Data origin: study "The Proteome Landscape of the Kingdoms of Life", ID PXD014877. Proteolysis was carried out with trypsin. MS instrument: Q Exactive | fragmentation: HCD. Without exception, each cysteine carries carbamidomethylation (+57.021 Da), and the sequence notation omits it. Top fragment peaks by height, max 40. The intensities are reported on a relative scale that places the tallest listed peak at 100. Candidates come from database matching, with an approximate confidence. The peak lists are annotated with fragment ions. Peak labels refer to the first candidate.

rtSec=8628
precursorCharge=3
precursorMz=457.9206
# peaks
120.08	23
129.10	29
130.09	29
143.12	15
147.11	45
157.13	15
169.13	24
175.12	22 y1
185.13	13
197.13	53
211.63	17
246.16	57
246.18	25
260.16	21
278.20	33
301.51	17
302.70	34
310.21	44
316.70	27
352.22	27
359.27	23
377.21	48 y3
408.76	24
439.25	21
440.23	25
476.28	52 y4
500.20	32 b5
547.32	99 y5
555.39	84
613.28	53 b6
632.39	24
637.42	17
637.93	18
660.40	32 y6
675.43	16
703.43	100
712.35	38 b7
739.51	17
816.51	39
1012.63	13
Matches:
#1 DPSEALVIAVTTR, probability 99%
Chemical formula: C59H102N16O21
Calculated monoisotopic mass: 1370.7405 Da
Explained intensity: 28%
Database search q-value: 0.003
Source protein: Cytosolic 5'-nucleotidase 1A (LOC770392, A0A8V1A2V6)
Neutral mass: 1370.740 Da